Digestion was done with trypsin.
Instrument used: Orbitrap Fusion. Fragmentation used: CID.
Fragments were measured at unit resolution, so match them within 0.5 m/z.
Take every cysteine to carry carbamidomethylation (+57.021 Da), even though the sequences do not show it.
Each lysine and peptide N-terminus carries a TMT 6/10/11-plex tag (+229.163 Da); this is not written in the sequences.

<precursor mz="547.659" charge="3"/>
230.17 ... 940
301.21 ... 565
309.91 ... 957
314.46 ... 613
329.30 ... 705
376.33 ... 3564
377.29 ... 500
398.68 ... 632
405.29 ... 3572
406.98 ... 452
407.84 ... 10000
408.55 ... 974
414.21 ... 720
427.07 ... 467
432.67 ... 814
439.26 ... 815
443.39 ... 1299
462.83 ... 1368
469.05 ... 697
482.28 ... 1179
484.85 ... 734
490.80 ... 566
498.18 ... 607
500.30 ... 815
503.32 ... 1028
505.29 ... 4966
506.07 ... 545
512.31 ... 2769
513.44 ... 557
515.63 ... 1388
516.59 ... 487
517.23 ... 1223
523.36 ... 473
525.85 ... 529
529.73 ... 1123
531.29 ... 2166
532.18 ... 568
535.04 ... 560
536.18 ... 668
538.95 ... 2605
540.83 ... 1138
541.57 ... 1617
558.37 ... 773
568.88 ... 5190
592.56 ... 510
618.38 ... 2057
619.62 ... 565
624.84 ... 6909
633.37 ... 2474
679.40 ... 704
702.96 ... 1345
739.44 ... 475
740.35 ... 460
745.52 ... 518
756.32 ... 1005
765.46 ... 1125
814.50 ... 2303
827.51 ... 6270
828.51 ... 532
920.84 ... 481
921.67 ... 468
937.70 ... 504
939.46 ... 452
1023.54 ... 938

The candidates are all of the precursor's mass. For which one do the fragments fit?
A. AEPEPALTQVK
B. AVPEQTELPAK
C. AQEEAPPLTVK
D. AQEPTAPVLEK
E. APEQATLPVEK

The answer is D, AQEPTAPVLEK.

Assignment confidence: very high, 99%
Peak labels: 376.33 y1; 505.29 y2; 618.38 y3; 309.91 y3++; 814.50 y5; 407.84 y5++; 443.39 y6++; 301.21 b1; 558.37 b3; 756.32 b5; 827.51 b6; 414.21 b6++; 462.83 b7++; 1023.54 b8; 512.31 b8++; 568.88 b9++; 633.37 b10++; 405.29 b6-H2O++; 503.32 b8-H2O++; 377.29 y1 M+1; 828.51 b6 M+1